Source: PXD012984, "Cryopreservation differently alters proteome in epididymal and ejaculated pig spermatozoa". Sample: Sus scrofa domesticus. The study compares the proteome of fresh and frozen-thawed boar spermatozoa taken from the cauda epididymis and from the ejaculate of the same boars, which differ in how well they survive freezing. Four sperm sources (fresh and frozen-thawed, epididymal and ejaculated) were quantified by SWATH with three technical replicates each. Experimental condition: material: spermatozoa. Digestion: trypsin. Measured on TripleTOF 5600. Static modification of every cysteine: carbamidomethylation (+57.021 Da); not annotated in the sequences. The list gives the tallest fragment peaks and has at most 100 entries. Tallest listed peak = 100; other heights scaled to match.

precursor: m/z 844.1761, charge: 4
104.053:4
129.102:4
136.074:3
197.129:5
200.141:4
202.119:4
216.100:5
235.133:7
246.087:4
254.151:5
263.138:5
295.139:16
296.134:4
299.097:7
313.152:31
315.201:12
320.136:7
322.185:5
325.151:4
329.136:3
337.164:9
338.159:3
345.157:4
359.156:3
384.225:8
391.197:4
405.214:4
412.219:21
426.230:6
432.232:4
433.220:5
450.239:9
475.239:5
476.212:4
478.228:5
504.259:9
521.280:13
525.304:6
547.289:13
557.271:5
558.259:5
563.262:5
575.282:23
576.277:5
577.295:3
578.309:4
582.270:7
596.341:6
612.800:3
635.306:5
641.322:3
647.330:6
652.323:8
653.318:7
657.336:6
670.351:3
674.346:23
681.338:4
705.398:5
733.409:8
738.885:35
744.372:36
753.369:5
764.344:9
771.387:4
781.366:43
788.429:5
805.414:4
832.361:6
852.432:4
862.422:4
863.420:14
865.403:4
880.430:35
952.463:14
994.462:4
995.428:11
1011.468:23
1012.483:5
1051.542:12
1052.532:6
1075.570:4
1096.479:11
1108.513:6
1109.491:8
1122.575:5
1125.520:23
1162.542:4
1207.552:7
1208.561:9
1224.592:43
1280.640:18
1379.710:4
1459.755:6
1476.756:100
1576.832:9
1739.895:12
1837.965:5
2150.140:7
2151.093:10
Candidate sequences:
1. QAHLAMEVMNVPSQVYVPVGTAVAHPATCPAK [high, 99%]
Modifications: only the fixed ones | Elemental formula: C148H237N41O43S3 | Monoisotopic mass: 3372.6781 Da | Error: -0.8 ppm | Share of listed intensity explained: 76% | Bonds covered: 23 of 31 | Order taken from the database: Q1-H3, P12-Q14, V15-Y16, A24-H25, P30-K32
Fragment annotation: y3 315.201, y4 475.239, y5 576.277, y6 647.330, y7 744.372, y9 952.463, y10 1051.542, y11 1122.575, y13 1280.640, y14 1379.710, y15 1476.756, y15²⁺ 738.885, y16²⁺ 788.429, y18 1837.965, y21 2150.140, y21²⁺ 1075.570, b3 337.164, b4 450.239, b5 521.280, b6 652.323, b7 781.366, b8 880.430, b9 1011.468, b10 1125.520, b10²⁺ 563.262, b11 1224.592, b11²⁺ 612.800, b20 2151.093, y1-H2O 129.102, y2-H2O 200.141, y15-NH3 1459.755, b3-NH3 320.136, b4-H2O 432.232, b4-NH3 433.220, b5-NH3 504.259, b6-NH3 635.306, b7-NH3 764.344, b8-H2O 862.422, b8-NH3 863.420, b9-NH3 994.462, b10-NH3 1108.513, b11-NH3 1207.552, a7 753.369, internal VP 197.129, internal SQ 216.100, internal PVG 254.151, internal VY 263.138, internal PSQ-H2O 295.139, internal PSQ 313.152, internal VMN 345.157, internal QVY 391.197, internal VPSQ 412.219, internal SQVY 478.228, internal PVGTAV 525.304, internal PSQVY 575.282, internal PSQVYV 674.346, immonium M 104.053, immonium Y 136.074, b11-NH3 13C 1208.561